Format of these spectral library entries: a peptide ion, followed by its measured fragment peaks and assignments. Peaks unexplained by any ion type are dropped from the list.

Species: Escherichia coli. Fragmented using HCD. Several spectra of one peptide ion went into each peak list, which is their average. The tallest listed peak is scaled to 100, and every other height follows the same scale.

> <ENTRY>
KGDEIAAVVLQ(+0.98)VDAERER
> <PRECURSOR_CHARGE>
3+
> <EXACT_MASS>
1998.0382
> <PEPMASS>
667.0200
peak_mz        norm. int. [%] Annotation
158.092        9              y1-NH3
169.097        8              b2-NH3
175.119        58             y1
186.124        13             b2
230.635        20             y3(2+)
242.150        26             int. AAV
270.181        9              int. AVV
283.140        8              b3-H2O
284.123        10             b3-NH3
301.151        22             b3
302.098        9              int. GDE
330.674        50             y5(2+)
341.219        33             int. AAVV
412.181        9              b4-H2O
413.167        13             b4-NH3
437.721        19             y7(2+)
460.262        11             y3
543.281        11             b5
608.322        11             y10(2+)
657.853        12             y11(2+)
660.341        29             y5
661.014        8              parent-H2O(3+)
661.344        45             parent-NH3(3+)
685.346        9              b7
693.374        23             y12(2+)
728.891        67             y13(2+)
758.342        10             y6-NH3
784.416        14             b8
785.431        43             y14(2+)
849.955        34             y15(2+)
857.412        11             y7-NH3
883.484        13             b9
907.467        26             y16(2+)
935.978        100            y17(2+)
986.456        9              y8-NH3
1099.534       9              y9-NH3
Est. probability: 0.99

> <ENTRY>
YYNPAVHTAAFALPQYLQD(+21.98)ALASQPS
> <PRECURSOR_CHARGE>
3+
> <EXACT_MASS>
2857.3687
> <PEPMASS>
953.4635
peak_mz        norm. int. [%] Annotation
101.072        5              Q immonium
110.072        4              H immonium
120.081        18             F immonium
136.076        40             Y immonium
141.102        5              int. PA-CO
169.097        15             int. PA
203.103        100            y2
212.103        4              int. NP
216.098        6              int. SQ
268.166        4              int. PAV
299.139        13             a2
313.151        6              y3-H2O
327.134        7              b2
389.182        7              int. PQY
441.177        8              b3
506.272        68             int. PAVHT
708.336        4              b6
810.359        5              y8
817.400        4              a7
845.394        6              b7
938.419        6              y9
946.439        5              b8
1017.480       5              b9
1051.504       9              y10
1088.514       9              b10
1093.510       9              b19(2+)
1129.038       9              b20(2+)
1185.580       6              b21(2+)
1196.555       19             y11-H2O
1214.564       12             y11
1221.097       3              b22(2+)
1221.594       6              b22(2+) 13C
1235.580       6              b11
1264.615       4              b23(2+)
1306.621       19             b12
1328.640       4              b24(2+)
1342.624       3              y12
1419.703       16             b13
1439.678       38             y13
Est. probability: 0.99

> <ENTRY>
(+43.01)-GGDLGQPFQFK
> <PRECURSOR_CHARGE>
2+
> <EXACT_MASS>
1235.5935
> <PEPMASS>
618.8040
peak_mz        norm. int. [%] Annotation
101.035        16             b1
101.071        11             Q immonium
120.081        38             F immonium
129.102        25             y1-H2O
130.087        14             y1-NH3
147.113        29             y1
158.056        11             b2
245.088        8              a3
273.083        91             b3
286.139        4              int. GDL
294.181        20             y2
299.171        6              int. LGQ
343.161        8              int. GDLG
358.172        16             a4
373.187        49             int. QPF
386.167        21             b4
404.229        12             y3-H2O
405.212        17             y3-NH3
422.240        13             y3
443.189        7              b5
520.253        11             int. PFQF
569.306        8              y4
649.335        4              y5-NH3
666.360        100            y5
777.395        12             y6-NH3
834.416        6              y7-NH3
851.441        42             y7
964.522        7              y8
Est. probability: 0.99

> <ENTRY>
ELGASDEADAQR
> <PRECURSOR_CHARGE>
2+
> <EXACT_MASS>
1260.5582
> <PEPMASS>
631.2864
peak_mz        norm. int. [%] Annotation
101.071        17             Q immonium
102.055        20             a1
175.120        53             y1
198.088        14             int. GAS-H2O
215.139        100            a2
216.099        11             int. GAS
225.124        38             b2-H2O
242.152        11             int. LGA
243.135        18             b2
282.145        22             b3-H2O
286.151        13             y2-NH3
353.182        20             b4-H2O
374.215        28             y3
440.216        17             b5-H2O
489.243        23             y4
560.277        36             y5
689.320        28             y6
804.362        61             y7
891.381        76             y8
1019.443       56             y10
Est. probability: 0.99

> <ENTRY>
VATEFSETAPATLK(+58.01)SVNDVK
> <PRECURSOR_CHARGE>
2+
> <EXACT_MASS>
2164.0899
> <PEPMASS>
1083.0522
peak_mz        norm. int. [%] Annotation
171.113        35             b2
246.182        54             y2
254.150        31             b3-H2O
272.161        36             b3
300.119        10             int. SET-H2O
318.129        9              int. SET
361.209        14             y3
378.166        34             int. TEF
383.191        50             b4-H2O
401.203        43             b4
449.203        37             int. ATEF
475.251        41             y4
520.280        26             a5
530.262        31             b5-H2O
548.273        29             b5
574.323        19             y5
617.293        30             b6-H2O
635.305        16             b6
661.352        100            y6
746.333        27             b7-H2O
764.349        20             b7
809.431        13             y15(2+)
847.385        35             b8-H2O
865.405        31             b8
918.421        53             b9-H2O
936.430        25             b9
947.487        10             y17(2+)
1211.673       42             y11-H2O
1383.743       15             y13-H2O
1599.827       15             y15-H2O
Est. probability: 0.99